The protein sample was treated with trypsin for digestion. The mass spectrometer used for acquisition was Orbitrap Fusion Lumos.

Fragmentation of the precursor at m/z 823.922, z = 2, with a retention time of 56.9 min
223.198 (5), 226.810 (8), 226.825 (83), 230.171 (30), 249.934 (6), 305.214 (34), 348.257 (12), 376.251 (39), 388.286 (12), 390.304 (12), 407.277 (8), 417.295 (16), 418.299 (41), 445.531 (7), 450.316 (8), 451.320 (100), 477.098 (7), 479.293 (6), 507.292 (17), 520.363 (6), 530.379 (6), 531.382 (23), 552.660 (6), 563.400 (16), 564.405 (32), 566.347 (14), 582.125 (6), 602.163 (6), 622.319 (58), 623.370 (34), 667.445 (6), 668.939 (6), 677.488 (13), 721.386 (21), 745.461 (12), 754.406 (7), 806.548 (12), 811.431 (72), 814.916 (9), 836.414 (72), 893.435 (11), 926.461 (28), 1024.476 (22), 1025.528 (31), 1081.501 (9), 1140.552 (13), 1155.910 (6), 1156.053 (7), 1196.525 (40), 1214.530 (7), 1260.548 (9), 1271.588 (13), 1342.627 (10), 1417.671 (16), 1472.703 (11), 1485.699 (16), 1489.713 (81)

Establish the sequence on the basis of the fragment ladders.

The neutral mass is 1645.829 Da for the 2+ precursor at m/z 823.922.

y ladder, read from the C-terminal end, beginning with water plus a proton (19.018):
y1 451.320: +432.302 = K(+304.21)
y2 566.347: +115.027 = D
y3 623.370: +57.023 = G
y4 754.406: +131.036 = M
y5 811.431: +57.025 = G
y6 926.461: +115.030 = D
y7 1025.528: +99.067 = V
y8 1140.552: +115.024 = D
y9 1271.588: +131.036 = M
Intact peptide (MH+) less the final y ion: 375.25 = A with the terminal +304.21

b ladder, read from the N-terminal end, beginning with a proton (1.007):
b1 376.251: +375.244 = A with the terminal +304.21
b2 507.292: +131.041 = M
b3 622.319: +115.027 = D
b4 721.386: +99.067 = V
b5 836.414: +115.028 = D
b6 893.435: +57.021 = G
b7 1024.476: +131.041 = M
b8 1081.501: +57.025 = G
b9 1196.525: +115.024 = D
Step from the final b ion to the whole peptide (MH+ - H2O): 432.30 = K(+304.21)

matched_peptide = (+304.21)-AMDVDGMGDK(+304.21); calculated_mass = 1645.830 Da.

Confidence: 99%
Fragment annotation: 451.320 -> y1 +K(+304.21) | 566.347 -> y2 +D | 623.370 -> y3 +G | 754.406 -> y4 +M | 811.431 -> y5 +G | 926.461 -> y6 +D | 1025.528 -> y7 +V | 1140.552 -> y8 +D | 1271.588 -> y9 +M | 376.251 -> b1 +(+304.21)-A | 507.292 -> b2 +M | 622.319 -> b3 +D | 721.386 -> b4 +V | 836.414 -> b5 +D | 893.435 -> b6 +G | 1024.476 -> b7 +M | 1081.501 -> b8 +G | 1196.525 -> b9 +D | 348.257 -> a1 | 479.293 -> a2 | 814.916 -> precursor-H2O 2+ | 305.214 -> cleaved tag